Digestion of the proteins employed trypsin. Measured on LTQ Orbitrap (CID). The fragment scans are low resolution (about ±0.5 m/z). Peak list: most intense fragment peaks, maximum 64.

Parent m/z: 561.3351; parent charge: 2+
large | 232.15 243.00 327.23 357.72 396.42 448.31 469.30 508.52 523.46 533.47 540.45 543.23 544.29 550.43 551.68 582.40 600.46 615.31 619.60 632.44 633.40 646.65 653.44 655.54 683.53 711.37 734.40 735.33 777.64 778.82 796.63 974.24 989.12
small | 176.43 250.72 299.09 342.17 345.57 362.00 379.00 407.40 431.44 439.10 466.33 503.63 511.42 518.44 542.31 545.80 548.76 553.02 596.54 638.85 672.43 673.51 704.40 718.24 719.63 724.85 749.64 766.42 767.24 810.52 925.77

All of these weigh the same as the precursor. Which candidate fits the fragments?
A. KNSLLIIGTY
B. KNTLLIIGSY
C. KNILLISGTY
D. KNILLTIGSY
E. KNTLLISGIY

D fits best. Totals of matched b and y ions: 1 for A, 6 for B, 6 for C, 10 for D and 5 for E.

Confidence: 0.98
Ions assigned: y4 at 439.10, y5 at 540.45, y6 at 653.44, y7 at 766.42, b2 at 243.00, b4 at 469.30, b5 at 582.40, b6 at 683.53, b7 at 796.63